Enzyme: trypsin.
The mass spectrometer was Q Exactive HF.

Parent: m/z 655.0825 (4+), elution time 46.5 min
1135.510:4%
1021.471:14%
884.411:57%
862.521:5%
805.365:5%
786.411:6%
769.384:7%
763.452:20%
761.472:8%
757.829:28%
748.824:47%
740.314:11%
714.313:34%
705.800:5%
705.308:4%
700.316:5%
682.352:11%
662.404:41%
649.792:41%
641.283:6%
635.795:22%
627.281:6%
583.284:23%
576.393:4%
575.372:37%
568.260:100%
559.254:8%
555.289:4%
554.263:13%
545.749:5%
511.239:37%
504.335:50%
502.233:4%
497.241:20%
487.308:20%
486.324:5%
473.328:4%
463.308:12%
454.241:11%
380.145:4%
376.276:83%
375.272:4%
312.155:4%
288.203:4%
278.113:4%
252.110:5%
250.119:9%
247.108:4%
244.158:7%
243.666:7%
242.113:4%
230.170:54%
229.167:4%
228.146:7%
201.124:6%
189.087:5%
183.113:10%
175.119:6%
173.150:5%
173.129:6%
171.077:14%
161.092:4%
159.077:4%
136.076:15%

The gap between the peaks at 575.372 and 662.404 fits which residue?
The distance between the peaks is 87.032, which fits the residue mass of serine (S), 87.032.

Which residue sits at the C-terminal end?
Lysine (K).

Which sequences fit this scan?
RAPEEVSDHNYESIQVTSAQK[TMT6plex] - 99%

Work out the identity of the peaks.
136.076 is imm(Y); 159.077 is SA internal; 161.092 is TS-CO internal; 171.077 is TS-H2O internal; 173.129 is SI-CO internal; 183.113 is SI-H2O internal; 189.087 is TS internal; 201.124 is SI internal; 228.146 is b2; 230.170 is whole tag; 244.158 is y2-NH3 2+; 250.119 is NY-CO internal; 252.110 is HN internal; 278.113 is NY internal; 376.276 is y1; 380.145 is YES internal; 454.241 is b4; 486.324 is y2-H2O; 487.308 is y2-NH3; 502.233 is b9-H2O 2+; 504.335 is y2; 511.239 is b9 2+; 555.289 is a5; 559.254 is b10-H2O 2+; 568.260 is b10 2+; 575.372 is y3; 583.284 is b5; 641.283 is b11-NH3 2+; 649.792 is b11 2+; 662.404 is y4; 682.352 is b6; 705.308 is b12-H2O 2+; 705.800 is b12-NH3 2+; 714.313 is b12 2+; 748.824 is b13-H2O 2+; 757.829 is b13 2+; 763.452 is y5; 769.384 is b7; 805.365 is b14-H2O 2+; 862.521 is y6; 884.411 is b8; 1021.471 is b9; 1135.510 is b10

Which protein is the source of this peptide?
Delta(3,5)-Delta(2,4)-dienoyl-CoA isomerase, mitochondrial (Ech1, O35459), residues 44 to 64.

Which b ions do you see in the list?
b2, b4, b5, b6, b7, b8, b9, b10, b11, b12 and b13.

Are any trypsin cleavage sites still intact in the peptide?
Number missed: 1, directly after R1.

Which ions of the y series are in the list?
y1, y2, y3, y4, y5 and y6.